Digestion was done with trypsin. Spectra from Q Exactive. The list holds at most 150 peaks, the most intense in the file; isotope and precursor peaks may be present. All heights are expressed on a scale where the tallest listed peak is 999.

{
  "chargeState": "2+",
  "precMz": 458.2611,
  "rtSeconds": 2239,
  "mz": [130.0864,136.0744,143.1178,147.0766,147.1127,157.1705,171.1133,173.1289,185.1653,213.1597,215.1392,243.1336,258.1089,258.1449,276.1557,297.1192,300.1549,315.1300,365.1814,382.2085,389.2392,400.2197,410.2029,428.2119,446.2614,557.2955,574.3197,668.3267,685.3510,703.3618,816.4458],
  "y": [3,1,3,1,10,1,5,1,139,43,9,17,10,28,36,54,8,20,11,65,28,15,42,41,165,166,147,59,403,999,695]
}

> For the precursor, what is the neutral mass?
Multiplying (m/z − 1.00728) by 2 gives a neutral mass of 914.508 Da.

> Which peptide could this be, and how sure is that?
VLEQGLEK, confident

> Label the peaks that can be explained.
y6 at 703.3618, y7 at 816.4458, y6-H2O at 685.3510, y5-NH3 at 557.2955, y4 at 446.2614, y5 at 574.3197, a2 at 185.1653, int. EQG-H2O at 297.1192, b2 at 213.1597, int. LEQG at 428.2119, y2 at 276.1557, y3 at 389.2392, y2-H2O at 258.1449, int. EQG at 315.1300, int. LE at 243.1336, int. EQ at 258.1089, y1 at 147.1127, int. LE-CO at 215.1392, int. GLE at 300.1549, int. GL at 171.1133, y1-NH3 at 130.0864, int. GL-CO at 143.1178

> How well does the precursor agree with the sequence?
The calculated m/z comes out at 458.2609, for an error of +0.4 ppm.

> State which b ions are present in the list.
b2.